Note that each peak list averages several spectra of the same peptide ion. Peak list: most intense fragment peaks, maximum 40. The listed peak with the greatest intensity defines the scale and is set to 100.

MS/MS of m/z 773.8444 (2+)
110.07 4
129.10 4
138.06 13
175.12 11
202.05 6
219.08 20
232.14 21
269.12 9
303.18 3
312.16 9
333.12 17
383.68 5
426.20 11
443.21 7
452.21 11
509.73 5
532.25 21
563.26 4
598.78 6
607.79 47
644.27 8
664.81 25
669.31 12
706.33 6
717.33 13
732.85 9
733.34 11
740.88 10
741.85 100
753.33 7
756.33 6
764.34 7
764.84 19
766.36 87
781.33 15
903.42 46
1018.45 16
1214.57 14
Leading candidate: AM(ox)NPVDHPHGGGEGR, firm, 99%
Molecular formula: C62H95N23O22S
Explained intensity: 88%
Residues whose order the peaks leave open: A1-M2, P4-V5, G10-E13
Fragment ions:
m/z 741.85: prec-64^2
m/z 766.36: y8
m/z 607.79: y12^2
m/z 903.42: y9
m/z 664.81: y13^2
m/z 232.14: y2
m/z 532.25: y6
m/z 219.08: b2
m/z 764.84: prec-18^2
m/z 333.12: b3
m/z 1018.45: y10
m/z 781.33: b7
m/z 1214.57: y12
m/z 717.33: b7-64
m/z 669.31: y7
m/z 175.12: y1
m/z 452.21: y9^2
m/z 426.20: NPVD internal
m/z 312.16: PVD internal
m/z 269.12: b3-64
m/z 644.27: b6
m/z 443.21: y9-18^2
m/z 753.33: a7
m/z 598.78: y12-18^2
m/z 509.73: y10^2
m/z 383.68: y8^2
m/z 110.07: immonium H

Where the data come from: Taxon: Escherichia coli. The fragmentation method was HCD.